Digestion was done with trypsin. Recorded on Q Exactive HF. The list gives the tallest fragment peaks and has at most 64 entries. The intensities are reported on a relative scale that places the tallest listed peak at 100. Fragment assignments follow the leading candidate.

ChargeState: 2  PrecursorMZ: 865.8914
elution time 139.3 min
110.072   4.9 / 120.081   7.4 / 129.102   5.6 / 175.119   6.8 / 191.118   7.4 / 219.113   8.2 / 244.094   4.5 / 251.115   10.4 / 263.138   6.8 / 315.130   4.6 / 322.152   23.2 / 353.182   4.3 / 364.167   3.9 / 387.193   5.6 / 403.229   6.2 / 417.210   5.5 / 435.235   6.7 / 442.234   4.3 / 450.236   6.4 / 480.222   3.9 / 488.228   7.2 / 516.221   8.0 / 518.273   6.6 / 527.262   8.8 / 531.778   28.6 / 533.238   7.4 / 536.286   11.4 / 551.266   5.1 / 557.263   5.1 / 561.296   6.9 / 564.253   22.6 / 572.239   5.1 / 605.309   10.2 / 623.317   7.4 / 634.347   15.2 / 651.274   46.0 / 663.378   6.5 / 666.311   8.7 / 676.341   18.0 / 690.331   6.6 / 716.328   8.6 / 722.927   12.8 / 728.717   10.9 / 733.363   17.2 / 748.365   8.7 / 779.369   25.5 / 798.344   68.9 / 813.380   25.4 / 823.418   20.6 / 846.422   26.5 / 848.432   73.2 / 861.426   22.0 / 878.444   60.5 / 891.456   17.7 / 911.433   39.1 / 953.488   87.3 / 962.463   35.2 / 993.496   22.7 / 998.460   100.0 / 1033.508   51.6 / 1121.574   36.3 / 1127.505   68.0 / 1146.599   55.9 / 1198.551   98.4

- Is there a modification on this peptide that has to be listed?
  Yes, the peptide has carbamidomethylation on C12.

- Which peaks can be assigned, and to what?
  120.081 (immonium F); 129.102 (y_1-H2O); 191.118 (a_2); 219.113 (b_2); 315.130 (int. ANE); 387.193 (y_3-NH3); 533.238 (b_5); 564.253 (y_4); 651.274 (y_5); 798.344 (y_6); 911.433 (y_7); 998.460 (y_8); 1127.505 (y_9); 1198.551 (y_10)

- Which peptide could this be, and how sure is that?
  AFANEAESLFSC(+57.02)QEK
Certainty: confident

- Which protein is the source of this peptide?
  NLE (NUC135) domain-containing protein (TGVEG_309950, A0A125YLJ6, Toxoplasma gondii), residues 364 to 378; the same sequence is also encoded elsewhere (other genes: 1).

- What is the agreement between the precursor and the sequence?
  The theoretical m/z is 865.8882, which gives an error of +3.8 ppm.